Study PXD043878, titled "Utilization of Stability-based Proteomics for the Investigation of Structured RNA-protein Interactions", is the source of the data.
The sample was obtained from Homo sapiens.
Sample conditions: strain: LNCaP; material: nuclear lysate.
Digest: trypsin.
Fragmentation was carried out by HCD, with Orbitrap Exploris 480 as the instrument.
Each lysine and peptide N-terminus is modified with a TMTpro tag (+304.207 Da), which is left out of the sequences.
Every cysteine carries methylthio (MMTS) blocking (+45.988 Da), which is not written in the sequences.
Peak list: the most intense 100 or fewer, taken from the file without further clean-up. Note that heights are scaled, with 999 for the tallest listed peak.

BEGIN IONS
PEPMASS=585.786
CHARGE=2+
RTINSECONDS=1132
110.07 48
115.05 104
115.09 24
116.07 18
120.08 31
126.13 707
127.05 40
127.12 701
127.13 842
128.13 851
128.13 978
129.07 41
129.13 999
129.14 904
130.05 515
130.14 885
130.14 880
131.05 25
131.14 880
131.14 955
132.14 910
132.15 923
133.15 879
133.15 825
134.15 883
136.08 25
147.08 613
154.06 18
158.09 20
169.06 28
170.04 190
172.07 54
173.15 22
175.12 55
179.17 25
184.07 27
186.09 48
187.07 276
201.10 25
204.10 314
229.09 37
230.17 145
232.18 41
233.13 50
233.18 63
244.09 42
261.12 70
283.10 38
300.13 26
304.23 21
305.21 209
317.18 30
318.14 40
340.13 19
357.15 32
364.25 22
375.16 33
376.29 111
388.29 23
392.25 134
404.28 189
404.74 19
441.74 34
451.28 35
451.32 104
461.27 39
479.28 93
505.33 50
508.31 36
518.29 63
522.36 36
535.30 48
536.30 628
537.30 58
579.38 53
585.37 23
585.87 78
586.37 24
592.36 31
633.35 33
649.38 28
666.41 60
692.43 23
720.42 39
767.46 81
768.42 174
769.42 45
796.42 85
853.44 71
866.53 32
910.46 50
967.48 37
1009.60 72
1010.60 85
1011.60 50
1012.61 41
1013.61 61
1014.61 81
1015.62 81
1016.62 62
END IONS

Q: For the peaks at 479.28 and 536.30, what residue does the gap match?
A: Spacing 57.02 -> glycine (G), residue mass 57.02.

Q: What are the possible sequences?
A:
* SSGPYGGGGQ, 0.99

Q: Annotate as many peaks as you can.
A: 147.08 y1 | 204.10 y2 | 261.12 y3 | 318.14 y4 | 375.16 y5 | 392.25 b1 | 479.28 b2 | 536.30 b3 | 633.35 b4 | 796.42 b5 | 853.44 b6 | 910.46 b7 | 967.48 b8 | 129.07 y1-H2O | 186.09 y2-H2O | 187.07 y2-NH3 | 244.09 y3-NH3 | 300.13 y4-H2O | 461.27 b2-H2O | 518.29 b3-H2O | 364.25 a1 | 451.28 a2 | 508.31 a3 | 768.42 a5 | 115.05 GG internal | 172.07 GGG internal | 229.09 GGGG internal | 136.08 immonium Y | 305.21 tag ion | 126.13 tag reporter | 127.12 tag reporter | 127.13 tag reporter | 128.13 tag reporter | 128.13 tag reporter | 129.13 tag reporter | 129.14 tag reporter | 130.14 tag reporter | 130.14 tag reporter | 131.14 tag reporter | 131.14 tag reporter | 132.14 tag reporter | 132.15 tag reporter | 133.15 tag reporter | 133.15 tag reporter | 134.15 tag reporter | 537.30 b3 13C | 769.42 a5 13C

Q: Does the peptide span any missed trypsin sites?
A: There are none.

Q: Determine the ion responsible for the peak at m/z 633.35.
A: mz=633.35; ion=b4; description=the first 4 residues (SSGP), charge 1+

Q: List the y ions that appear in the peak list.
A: y1, y2, y3, y4 and y5.